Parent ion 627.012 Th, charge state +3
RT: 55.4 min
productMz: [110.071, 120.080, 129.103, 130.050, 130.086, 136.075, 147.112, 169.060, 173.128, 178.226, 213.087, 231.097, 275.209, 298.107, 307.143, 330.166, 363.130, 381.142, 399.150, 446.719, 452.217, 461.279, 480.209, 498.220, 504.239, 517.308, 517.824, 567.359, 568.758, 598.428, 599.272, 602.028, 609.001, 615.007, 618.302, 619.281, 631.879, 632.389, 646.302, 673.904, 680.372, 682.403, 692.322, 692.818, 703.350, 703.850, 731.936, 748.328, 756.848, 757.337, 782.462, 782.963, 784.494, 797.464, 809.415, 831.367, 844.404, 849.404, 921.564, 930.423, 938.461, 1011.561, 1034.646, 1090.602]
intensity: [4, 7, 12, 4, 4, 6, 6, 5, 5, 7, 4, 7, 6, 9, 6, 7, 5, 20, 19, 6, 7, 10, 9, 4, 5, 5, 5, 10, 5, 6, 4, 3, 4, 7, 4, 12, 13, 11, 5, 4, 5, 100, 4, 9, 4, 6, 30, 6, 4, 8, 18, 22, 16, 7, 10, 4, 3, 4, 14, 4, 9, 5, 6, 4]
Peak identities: y1 +K 147.112 | y2 +K 275.209 | y5 +PII 598.428 | y7 +GE 784.494 | y8 +H 921.564 | y8^2 461.279 | y9 +I 1034.646 | y9^2 517.824 | y10^2 +V 567.359 | y11^2 +E 631.879 | y12^2 +T 682.403 | y13^2 +V 731.936 | y14^2 +T 782.462 | y1-18 129.103 | y1-17 130.086 | b2-18 169.060 | b3-18 298.107 | b4-18 399.150 | b5-18 498.220 | b6-18 599.272 | ET-18 internal 213.087 | ET internal 231.097 | ETV internal 330.166 | immonium H 110.071 | y14^2+i 782.963
Matches:
1) EGETVTEVIHGEPIIKK 99%
PTMs: none
Molecular formula: C83H139N21O28
Theoretical neutral mass: 1878.0098 Da
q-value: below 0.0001
Order not shown by the fragments: E1-E3, G11-E12, P13-I15

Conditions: The enzyme used for digestion was trypsin. Which instrument and fragmentation? Orbitrap Fusion Lumos and HCD.